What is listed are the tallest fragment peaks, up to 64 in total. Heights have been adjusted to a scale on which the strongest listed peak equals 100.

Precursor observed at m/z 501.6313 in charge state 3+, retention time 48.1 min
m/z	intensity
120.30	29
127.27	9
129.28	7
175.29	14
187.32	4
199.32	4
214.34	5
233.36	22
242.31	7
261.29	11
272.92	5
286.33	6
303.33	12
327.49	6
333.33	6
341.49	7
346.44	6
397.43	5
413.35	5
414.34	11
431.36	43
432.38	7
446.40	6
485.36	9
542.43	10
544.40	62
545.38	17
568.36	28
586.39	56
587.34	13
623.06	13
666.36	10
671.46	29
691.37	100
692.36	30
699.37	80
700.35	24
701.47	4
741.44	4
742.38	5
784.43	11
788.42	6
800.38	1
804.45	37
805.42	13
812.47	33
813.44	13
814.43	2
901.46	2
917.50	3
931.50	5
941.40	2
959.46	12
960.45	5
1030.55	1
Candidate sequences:
  SRVAATILFLQQR (confident)
Modified residues: none
Elemental formula: C67H115N21O18
Calculated monoisotopic mass: 1501.8729 Da
Precursor error: -0.5 ppm
Residues the ladder does not order: S1-A4
Interpreted peaks:
120.30	29	imm F
127.27	9	?
129.28	7	?
175.29	14	y1
187.32	4	?
199.32	4	?
214.34	5	?
233.36	22	?
242.31	7	?
261.29	11	?
272.92	5	y4(2+)
286.33	6	y2-NH3
303.33	12	y2
327.49	6	?
333.33	6	?
341.49	7	b7-H2O(2+)
346.44	6	y5(2+)
397.43	5	?
413.35	5	y3-H2O
414.34	11	b4
431.36	43	y3
432.38	7	y3+i
446.40	6	?
485.36	9	b5
542.43	10	?
544.40	62	y4
545.38	17	?
568.36	28	b6-H2O
586.39	56	b6
587.34	13	b6+i
623.06	13	?
666.36	10	?
671.46	29	?
691.37	100	y5
692.36	30	y5+i
699.37	80	b7
700.35	24	b7+i
701.47	4	?
741.44	4	?
742.38	5	?
784.43	11	?
788.42	6	?
800.38	1	?
804.45	37	y6
805.42	13	y6+i
812.47	33	b8
813.44	13	b8+i
814.43	2	?
901.46	2	?
917.50	3	y7
931.50	5	?
941.40	2	?
959.46	12	b9
960.45	5	b9+i
1030.55	1	?

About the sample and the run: Proteins were digested with trypsin. Instrument: Orbitrap Fusion (fragmentation by HCD). Fragment m/z values are accurate only to about 0.5.